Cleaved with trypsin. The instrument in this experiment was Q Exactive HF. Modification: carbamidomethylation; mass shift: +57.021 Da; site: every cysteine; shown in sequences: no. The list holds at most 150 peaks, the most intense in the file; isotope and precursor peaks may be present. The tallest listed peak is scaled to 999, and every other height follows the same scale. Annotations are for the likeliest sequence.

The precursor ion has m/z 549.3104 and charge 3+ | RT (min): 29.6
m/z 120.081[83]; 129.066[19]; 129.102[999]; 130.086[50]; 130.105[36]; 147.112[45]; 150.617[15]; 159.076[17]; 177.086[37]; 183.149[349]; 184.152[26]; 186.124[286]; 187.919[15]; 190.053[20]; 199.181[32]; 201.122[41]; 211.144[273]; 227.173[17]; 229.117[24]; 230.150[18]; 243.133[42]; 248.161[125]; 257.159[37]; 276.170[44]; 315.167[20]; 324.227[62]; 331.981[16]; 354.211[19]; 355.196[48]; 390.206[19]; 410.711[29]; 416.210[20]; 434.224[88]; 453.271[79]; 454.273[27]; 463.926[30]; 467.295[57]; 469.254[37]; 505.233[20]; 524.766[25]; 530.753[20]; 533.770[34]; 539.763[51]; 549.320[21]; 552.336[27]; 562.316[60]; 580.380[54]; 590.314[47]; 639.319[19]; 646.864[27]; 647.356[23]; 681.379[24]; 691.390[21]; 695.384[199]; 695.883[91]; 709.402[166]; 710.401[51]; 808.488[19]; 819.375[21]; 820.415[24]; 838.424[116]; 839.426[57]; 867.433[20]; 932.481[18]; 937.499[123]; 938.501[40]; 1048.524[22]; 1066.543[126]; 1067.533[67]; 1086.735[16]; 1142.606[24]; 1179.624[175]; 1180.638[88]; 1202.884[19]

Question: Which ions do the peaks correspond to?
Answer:
* 120.081 = b3-18^2+
* 129.066 = b2
* 129.102 = y1-18
* 130.086 = y1-17
* 130.105 = y1-18 M+1
* 147.112 = y1
* 230.150 = y2-18
* 248.161 = y2
* 257.159 = b3
* 315.167 = int(KGE)
* 324.227 = int(PII)
* 354.211 = b4
* 355.196 = y6^2+
* 410.711 = y7-18^2+
* 416.210 = y4-18
* 434.224 = y4
* 453.271 = int(PIIE)
* 454.273 = int(PIIE) M+1
* 463.926 = y12^3+
* 467.295 = b5
* 469.254 = y8^2+
* 524.766 = y9-18^2+
* 533.770 = y9^2+
* 552.336 = int(PIIEV)
* 562.316 = y5
* 580.380 = b6
* 590.314 = y10^2+
* 646.864 = y11^2+
* 681.379 = int(PIIEVE)
* 691.390 = y6-18
* 695.384 = y12^2+
* 695.883 = y12^2+ M+1
* 808.488 = b8
* 820.415 = y7-18
* 838.424 = y7
* 839.426 = y7 M+1
* 937.499 = y8
* 938.501 = y8 M+1
* 1048.524 = y9-18
* 1066.543 = y9
* 1179.624 = y10
* 1180.638 = y10 M+1

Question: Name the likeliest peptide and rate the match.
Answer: AGKPIIEVEFKGETK
ID confidence: 99%
Lower-ranked matches: none